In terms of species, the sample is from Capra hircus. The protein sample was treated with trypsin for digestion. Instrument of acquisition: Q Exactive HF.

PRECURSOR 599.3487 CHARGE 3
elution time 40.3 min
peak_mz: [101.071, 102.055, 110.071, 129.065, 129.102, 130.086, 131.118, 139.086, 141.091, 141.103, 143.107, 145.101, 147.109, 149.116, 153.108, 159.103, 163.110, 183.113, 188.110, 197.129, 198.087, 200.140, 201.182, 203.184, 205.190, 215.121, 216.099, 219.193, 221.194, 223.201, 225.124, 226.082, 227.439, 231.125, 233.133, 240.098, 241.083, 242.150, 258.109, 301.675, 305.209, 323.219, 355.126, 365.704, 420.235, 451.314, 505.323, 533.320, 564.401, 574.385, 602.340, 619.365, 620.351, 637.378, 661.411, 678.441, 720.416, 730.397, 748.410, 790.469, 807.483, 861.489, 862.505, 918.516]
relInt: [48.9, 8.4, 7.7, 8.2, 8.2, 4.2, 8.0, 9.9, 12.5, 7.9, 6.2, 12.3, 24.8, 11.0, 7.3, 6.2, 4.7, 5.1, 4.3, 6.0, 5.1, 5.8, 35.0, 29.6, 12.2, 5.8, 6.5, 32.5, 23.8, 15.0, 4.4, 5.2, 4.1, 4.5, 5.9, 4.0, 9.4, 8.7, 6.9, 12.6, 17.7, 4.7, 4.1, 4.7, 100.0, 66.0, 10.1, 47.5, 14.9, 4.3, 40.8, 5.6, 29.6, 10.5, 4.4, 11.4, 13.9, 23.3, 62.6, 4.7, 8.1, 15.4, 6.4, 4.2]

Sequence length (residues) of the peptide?
10 residues in total.

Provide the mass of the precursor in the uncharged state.
Result 1795.024 Da; calc: (m/z − 1.00728) × 3.

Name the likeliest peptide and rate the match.
(itraq8)-DLSQLQENLK(itraq8), 0.99

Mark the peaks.
451.314 is y1 | 564.401 is y2 | 678.441 is y3 | 807.483 is y4 | 420.235 is b1 | 533.320 is b2 | 620.351 is b3 | 748.410 is b4 | 861.489 is b5 | 661.411 is y3-17 | 918.516 is y5-17 | 602.340 is b3-18 | 730.397 is b4-18 | 505.323 is a2 | 720.416 is a4 | 240.098 is internal QE-18 | 242.150 is internal QL | 258.109 is internal QE | 101.071 is imm Q | 102.055 is imm E | 305.209 is intact tag

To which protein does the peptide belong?
Cell division cycle and apoptosis regulator protein 1 (CCAR1, A0A452DL17), residues 1088 to 1097 (other genes whose proteins hold it: 1).

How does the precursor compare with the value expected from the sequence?
Referenced to the computed m/z of 599.3506, the error is -3.2 ppm.

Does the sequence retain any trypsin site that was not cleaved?
The peptide contains none.

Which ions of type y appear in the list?
y1, y2, y3 and y4.